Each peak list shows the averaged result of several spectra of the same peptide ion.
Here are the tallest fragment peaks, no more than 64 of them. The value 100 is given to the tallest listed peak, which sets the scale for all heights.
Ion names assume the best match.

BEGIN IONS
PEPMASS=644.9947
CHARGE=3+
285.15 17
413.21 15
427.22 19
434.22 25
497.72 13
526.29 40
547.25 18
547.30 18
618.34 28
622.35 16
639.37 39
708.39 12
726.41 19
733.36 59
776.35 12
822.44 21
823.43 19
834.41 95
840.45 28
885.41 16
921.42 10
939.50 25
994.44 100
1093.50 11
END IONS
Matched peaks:
m/z 434.22: y4
m/z 547.30: y5 +L
m/z 618.34: y6 +A
m/z 733.36: y7 +D
m/z 834.41: y8 +T
m/z 994.44: y9 +C(cam)
m/z 497.72: y9 2+
m/z 1093.50: y10 +V
m/z 547.25: y10 2+
m/z 285.15: b3 +VNA
m/z 413.21: b4 +Q
m/z 526.29: b5 +L
m/z 639.37: b6 +I
m/z 726.41: b7 +S
m/z 840.45: b8 +N
m/z 939.50: b9 +V
m/z 622.35: b6-NH3
m/z 708.39: b7-H2O
m/z 822.44: b8-H2O
m/z 823.43: b8-NH3
m/z 427.22: int(NAQL)
Proposed peptides:
- VNAQLISNVC(cam)TDALSAEK	99%
Modified residues: carbamidomethylation on C10 | Elemental formula: C80H137N23O30S | Bonds covered: 12 of 17 | Order not fixed by the main ion series: V1-A3, S15-K18

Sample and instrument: Sample: Zea mays. The fragmentation method was CID.